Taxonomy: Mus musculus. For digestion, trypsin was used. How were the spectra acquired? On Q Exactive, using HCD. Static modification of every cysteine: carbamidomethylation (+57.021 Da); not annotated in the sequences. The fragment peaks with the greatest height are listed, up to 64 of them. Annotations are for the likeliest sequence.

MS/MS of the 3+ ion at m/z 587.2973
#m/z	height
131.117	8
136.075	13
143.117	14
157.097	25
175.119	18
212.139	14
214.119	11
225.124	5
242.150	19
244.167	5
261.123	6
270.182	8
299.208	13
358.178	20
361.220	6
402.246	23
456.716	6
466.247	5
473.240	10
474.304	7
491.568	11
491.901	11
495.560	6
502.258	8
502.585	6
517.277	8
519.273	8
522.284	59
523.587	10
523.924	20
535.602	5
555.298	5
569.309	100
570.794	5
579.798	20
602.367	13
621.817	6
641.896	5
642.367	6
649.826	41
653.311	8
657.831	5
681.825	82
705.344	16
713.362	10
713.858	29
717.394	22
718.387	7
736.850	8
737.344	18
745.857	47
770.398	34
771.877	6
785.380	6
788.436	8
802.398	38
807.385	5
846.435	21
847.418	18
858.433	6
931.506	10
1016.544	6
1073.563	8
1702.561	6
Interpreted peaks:
- y1, 175.119
- y3, 402.246
- y4, 517.277
- y9++, 522.284
- y10++, 579.798
- y11++, 653.311
- y12++, 681.825
- y13++, 745.857
- y14++, 802.398
- b2, 157.097
- b3, 270.182
- y10-H2O++, 570.794
- y12-CH4SO++, 649.826
- y13-CH4SO++, 713.858
- y13-H2O++, 736.850
- y13-NH3++, 737.344
- y14-CH4SO++, 770.398
Leading candidate: GVLQGM(+15.99)N(+0.98)GRLAEDVQR
Confidence: 99%
PTMs: oxidation on M6 and deamidation on N7
Share of listed intensity explained: 47%
Bonds covered: 9 of 15
Taxon: Mus musculus
Precursor neutral mass: 1758.870 Da
Stretches of unproven order: G1-V2, G8-E12, V14-Q15